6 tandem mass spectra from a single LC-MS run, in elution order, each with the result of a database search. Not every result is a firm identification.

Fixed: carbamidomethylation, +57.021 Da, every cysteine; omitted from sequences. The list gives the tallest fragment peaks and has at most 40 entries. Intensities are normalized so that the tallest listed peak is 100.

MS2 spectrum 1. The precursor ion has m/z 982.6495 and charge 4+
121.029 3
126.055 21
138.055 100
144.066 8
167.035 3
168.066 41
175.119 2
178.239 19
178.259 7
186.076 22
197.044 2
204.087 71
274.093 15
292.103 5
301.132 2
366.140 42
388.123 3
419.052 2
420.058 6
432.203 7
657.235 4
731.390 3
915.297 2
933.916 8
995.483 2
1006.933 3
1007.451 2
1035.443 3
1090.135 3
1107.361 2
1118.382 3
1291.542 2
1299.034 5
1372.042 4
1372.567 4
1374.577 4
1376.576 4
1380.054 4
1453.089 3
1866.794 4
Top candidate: HYTN(HexNAc5Hex5Fuc1NeuAc1)SSQDVTVPCR selected as M+1
Probability: 90%
Molecular formula: C155H248N28O87S
Precursor neutral mass: 3926.569 Da (M+1 peak)
Fragment assignments: HexNAc fragment at 138.06 | HexNAc at 204.09 | HexHexNAc at 366.14 | HexNAc-2H2O at 168.07 | HexNAc-H2O at 186.08 | NeuAc-H2O at 274.09 | HexNAc fragment at 144.07 | Y1(2+) at 933.92 | y3 at 432.20 | NeuAc at 292.10 | HexHexNAcNeuAc at 657.24 | Y1 at 1866.79 | Y2(2+) at 1035.44 | Y1+Fuc(2+) at 1006.93 | y6 at 731.39 | y1 at 175.12 | b2 at 301.13

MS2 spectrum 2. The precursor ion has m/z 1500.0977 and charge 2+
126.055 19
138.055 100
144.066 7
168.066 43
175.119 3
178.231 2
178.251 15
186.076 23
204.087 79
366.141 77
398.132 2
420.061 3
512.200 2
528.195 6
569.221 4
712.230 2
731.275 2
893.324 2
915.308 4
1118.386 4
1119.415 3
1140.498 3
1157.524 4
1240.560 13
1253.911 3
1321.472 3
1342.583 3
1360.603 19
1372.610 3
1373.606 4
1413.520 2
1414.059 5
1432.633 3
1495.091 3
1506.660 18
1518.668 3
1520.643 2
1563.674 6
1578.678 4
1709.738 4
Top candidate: no confident match
Precursor neutral mass: 2998.181 Da

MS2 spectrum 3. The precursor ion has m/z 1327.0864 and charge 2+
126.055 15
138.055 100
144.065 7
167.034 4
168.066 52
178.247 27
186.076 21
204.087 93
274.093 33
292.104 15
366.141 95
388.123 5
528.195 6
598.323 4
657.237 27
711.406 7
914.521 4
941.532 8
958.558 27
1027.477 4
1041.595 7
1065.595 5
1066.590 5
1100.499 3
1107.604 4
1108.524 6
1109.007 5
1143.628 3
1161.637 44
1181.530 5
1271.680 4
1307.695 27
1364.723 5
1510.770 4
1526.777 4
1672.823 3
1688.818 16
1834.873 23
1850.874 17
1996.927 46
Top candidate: TPLTAN(HexNAc3Hex4Fuc1NeuAc1)ITK
Probability: 90%
Molecular formula: C107H181N15O61
Precursor neutral mass: 2652.158 Da
Fragment assignments: HexNAc fragment at 138.06 | HexHexNAc at 366.14 | HexNAc at 204.09 | HexNAc-2H2O at 168.07 | Y1 at 1161.64 | NeuAc-H2O at 274.09 | Y1+Fuc at 1307.70 | HexHexNAcNeuAc at 657.24 | Y0 at 958.56 | HexNAc-H2O at 186.08 | Y5 at 1850.87 | Y4 at 1688.82 | NeuAc at 292.10 | b7 at 711.41 | HexNAc fragment at 144.07 | Hex2HexNAc at 528.20 | Y2 at 1364.72 | b6 at 598.32 | Y3 at 1526.78 | Y2+Fuc at 1510.77

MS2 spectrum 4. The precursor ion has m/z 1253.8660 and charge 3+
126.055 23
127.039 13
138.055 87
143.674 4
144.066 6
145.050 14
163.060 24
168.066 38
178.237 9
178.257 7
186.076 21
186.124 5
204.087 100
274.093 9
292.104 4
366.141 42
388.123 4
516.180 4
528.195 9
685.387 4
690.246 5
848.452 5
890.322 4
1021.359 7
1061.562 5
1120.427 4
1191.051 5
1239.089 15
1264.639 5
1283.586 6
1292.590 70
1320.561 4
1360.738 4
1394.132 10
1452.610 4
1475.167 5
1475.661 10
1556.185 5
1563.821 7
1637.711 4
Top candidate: STGKPTLYNVSLVM(ox)SDTAGTCY plus an N-glycan near 1378 Da; its composition is open
Probability: 90%
Precursor neutral mass: 3758.576 Da
Fragment assignments: HexNAc at 204.09 | HexNAc fragment at 138.06 | Y1(2+) at 1292.59 | HexHexNAc at 366.14 | HexNAc-2H2O at 168.07 | HexNAc-H2O at 186.08 | Y3(2+)+i at 1475.66 | Y2(2+) at 1394.13 | Hex2HexNAc at 528.20 | y9 at 1021.36 | HexNAc fragment at 144.07 | b10 at 1061.56 | Y0(2+) at 1191.05 | int GK at 186.12 | b8 at 848.45 | Y3(2+) at 1475.17 | Y4(2+) at 1556.19 | y10 at 1120.43 | b13 at 1360.74 | b7 at 685.39

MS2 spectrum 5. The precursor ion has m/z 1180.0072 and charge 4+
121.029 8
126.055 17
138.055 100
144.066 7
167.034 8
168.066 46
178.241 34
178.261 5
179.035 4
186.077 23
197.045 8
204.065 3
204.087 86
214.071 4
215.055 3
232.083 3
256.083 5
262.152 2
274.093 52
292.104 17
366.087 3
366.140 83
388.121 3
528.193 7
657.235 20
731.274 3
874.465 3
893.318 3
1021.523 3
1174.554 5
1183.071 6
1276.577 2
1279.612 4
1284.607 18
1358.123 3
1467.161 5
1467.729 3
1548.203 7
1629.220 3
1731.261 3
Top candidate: unknown
Precursor neutral mass: 4716.000 Da

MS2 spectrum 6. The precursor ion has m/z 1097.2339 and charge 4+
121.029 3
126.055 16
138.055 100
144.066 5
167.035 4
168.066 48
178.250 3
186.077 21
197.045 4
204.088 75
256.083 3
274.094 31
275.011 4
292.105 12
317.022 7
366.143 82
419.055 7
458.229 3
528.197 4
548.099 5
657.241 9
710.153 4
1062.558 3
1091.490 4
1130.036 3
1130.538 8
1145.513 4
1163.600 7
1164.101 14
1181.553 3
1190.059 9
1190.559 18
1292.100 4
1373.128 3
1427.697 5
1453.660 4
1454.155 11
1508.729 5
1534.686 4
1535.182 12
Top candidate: not identified
Precursor neutral mass: 4384.906 Da

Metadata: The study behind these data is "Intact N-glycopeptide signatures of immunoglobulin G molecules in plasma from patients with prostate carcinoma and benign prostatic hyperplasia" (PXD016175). Organism of origin: Homo sapiens. Sample conditions: material: blood plasma, purified IgG; clinical group: benign prostatic hyperplasia; extract: HILIC N-glycopeptide enrichment. The proteins had been digested by trypsin. Fragmentation: HCD; instrument: Orbitrap Fusion Lumos.